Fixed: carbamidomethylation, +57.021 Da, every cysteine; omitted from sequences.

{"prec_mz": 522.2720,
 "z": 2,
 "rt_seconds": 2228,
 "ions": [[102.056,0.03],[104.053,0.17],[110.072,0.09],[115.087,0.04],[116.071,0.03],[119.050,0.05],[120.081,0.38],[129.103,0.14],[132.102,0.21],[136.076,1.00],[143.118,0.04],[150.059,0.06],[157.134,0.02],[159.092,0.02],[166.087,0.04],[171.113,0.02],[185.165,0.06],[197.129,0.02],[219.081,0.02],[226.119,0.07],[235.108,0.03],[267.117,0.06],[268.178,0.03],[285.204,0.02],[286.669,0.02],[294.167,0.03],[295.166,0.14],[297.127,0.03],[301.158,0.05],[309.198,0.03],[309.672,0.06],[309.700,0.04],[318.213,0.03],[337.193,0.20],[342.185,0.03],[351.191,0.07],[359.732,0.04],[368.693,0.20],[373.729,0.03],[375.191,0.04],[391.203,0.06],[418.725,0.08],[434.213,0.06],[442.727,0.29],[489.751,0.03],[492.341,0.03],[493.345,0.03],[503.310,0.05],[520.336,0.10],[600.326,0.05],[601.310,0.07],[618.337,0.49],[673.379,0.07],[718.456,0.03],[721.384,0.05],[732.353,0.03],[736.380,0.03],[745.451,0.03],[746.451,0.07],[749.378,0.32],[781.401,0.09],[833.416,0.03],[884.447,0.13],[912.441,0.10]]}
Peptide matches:
1. KRAFDMYL - 99%
Modified residues: none; Elemental formula: C48H74N12O12S; Calculated mass: 1042.5270 Da; Share of listed intensity explained: 57%; Cleavages seen: 5 of 7; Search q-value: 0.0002; Precursor neutral mass: 1042.529 Da; Order not fixed by the main ion series: K1-R2, A3-F4
Interpreted peaks: imm. Y at 136.08, b5 at 618.34, imm. F at 120.08, b6 at 749.38, y1 at 132.10, imm. M at 104.05, y2 at 295.17, a7 at 884.45, b7 at 912.44, b5-NH3 at 601.31, b5 2+ at 309.67, b5-H2O at 600.33, b4 at 503.31, a6 at 721.38, b5-NH3 2+ at 301.16, b6 2+ at 375.19, b6-NH3 at 732.35, b2-NH3 at 268.18, b2 at 285.20

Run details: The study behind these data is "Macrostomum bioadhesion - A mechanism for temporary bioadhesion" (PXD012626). Sample: Macrostomum lignano. Experimental condition: strain: DV1; material: tail tissue; extract: deglycosylated. Protease: Lys-N. Instrument used: Q Exactive. Fragmentation used: HCD.